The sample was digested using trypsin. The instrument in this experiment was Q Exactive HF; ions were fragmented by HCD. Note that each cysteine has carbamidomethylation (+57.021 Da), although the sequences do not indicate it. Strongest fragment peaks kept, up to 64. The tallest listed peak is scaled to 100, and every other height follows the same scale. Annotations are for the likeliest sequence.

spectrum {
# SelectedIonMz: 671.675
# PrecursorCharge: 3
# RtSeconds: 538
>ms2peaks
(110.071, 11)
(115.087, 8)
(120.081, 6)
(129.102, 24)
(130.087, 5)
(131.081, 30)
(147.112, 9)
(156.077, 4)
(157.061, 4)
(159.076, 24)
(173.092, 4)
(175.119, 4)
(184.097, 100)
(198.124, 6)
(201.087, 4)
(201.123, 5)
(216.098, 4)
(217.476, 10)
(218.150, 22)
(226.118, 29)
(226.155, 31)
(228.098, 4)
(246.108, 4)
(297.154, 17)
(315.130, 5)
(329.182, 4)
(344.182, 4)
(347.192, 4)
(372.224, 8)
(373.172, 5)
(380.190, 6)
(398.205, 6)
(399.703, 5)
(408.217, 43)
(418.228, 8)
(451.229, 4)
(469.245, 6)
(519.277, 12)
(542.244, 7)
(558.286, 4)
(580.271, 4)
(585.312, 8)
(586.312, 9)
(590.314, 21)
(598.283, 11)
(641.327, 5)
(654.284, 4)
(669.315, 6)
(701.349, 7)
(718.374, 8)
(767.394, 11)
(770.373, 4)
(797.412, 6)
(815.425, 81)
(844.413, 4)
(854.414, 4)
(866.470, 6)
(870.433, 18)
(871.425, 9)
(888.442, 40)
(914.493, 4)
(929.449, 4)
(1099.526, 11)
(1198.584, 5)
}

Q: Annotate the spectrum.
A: [(815.425, "y8"), (408.217, "y8^2"), (226.155, "int(PK)"), (131.081, "a2"), (226.118, "int(PQ)"), (159.076, "b2"), (129.102, "y1-H2O"), (218.150, "y2"), (590.314, "y6"), (297.154, "int(PQA)"), (519.277, "y5"), (1099.526, "b10"), (598.283, "int(PQATAE)"), (767.394, "int(PKPDTK[Succinyl])"), (147.112, "y1"), (418.228, "y4"), (718.374, "y7"), (701.349, "y7-NH3"), (542.244, "int(PDTK[Succinyl])"), (198.124, "int(PQ-CO)"), (398.205, "int(PQAT)"), (797.412, "y8-H2O"), (373.172, "int(ATAE)"), (315.130, "b4-H2O"), (130.087, "y1-NH3"), (399.703, "y8-NH3^2"), (201.123, "y2-NH3"), (1198.584, "b11"), (228.098, "b3-H2O"), (329.182, "y3-H2O"), (914.493, "y9"), (558.286, "b6"), (173.092, "int(AT)"), (770.373, "b8"), (246.108, "b3"), (347.192, "y3"), (201.087, "int(AE)")]

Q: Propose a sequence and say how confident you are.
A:
1. SASSPKPDTK[Succinyl]VPQATAEAK 0.99

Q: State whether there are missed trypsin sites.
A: Count: 0.

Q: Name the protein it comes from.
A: Cell cycle exit and neuronal differentiation protein 1 (Cend1, Q9JKC6), residues 7 to 25.

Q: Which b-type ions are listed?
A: b2, b3, b6, b8, b10 and b11.